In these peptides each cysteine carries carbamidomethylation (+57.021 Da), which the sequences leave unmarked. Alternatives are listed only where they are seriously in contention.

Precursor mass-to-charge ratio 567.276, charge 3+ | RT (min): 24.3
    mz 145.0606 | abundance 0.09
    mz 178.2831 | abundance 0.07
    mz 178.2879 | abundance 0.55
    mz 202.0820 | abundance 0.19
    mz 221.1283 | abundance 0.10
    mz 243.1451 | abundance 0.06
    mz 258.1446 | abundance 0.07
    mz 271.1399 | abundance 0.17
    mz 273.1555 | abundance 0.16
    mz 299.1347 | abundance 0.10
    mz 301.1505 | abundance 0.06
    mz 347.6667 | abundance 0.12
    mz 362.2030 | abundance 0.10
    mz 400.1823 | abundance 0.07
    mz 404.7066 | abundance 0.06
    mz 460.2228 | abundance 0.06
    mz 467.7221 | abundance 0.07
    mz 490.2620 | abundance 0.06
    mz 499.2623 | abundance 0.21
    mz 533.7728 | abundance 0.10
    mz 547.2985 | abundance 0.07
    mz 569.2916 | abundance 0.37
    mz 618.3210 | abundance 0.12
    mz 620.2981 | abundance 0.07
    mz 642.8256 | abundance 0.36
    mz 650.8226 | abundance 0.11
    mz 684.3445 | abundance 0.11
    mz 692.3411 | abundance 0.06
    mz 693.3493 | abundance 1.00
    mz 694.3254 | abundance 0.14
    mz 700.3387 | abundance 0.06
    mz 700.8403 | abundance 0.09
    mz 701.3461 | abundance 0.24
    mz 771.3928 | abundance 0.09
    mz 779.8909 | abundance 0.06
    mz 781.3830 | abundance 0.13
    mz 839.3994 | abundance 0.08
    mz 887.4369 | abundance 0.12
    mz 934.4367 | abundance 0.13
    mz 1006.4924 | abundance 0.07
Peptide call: GIRHDDPQYQEVSR
Certainty: 90%
Elemental formula: C71H110N24O25
Bonds covered: 4 of 13
Protein match: Uncharacterized protein YhdN (yhdN, P36677)
Species: Escherichia coli
Neutral mass: 1698.806 Da
What each peak is:
y_5-17^2+ 301.1505
b_6^2+ 347.6667
b_8^2+ 460.2228
y_4 490.2620
y_5 618.3210
b_6 694.3254
y_6 781.3830
y_8 1006.4924

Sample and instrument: Derived from Escherichia coli. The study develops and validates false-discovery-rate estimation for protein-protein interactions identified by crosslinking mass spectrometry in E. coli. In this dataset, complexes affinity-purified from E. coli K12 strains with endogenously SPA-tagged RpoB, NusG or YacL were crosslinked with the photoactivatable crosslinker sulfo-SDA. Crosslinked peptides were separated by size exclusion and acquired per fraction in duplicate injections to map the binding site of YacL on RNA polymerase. Conditions of this sample: run type: fraction series; strain: K12; material: affinity pull-down eluate from cell lysate; genotype: SPA-tagged rpoB; treatment: anti-FLAG pull-down, bait RpoB; extract: sulfo-SDA crosslinked tryptic peptides, peptide size exclusion fraction; fraction: SEC fraction 11. The digest was prepared with trypsin. The spectra were recorded on Orbitrap Fusion Lumos.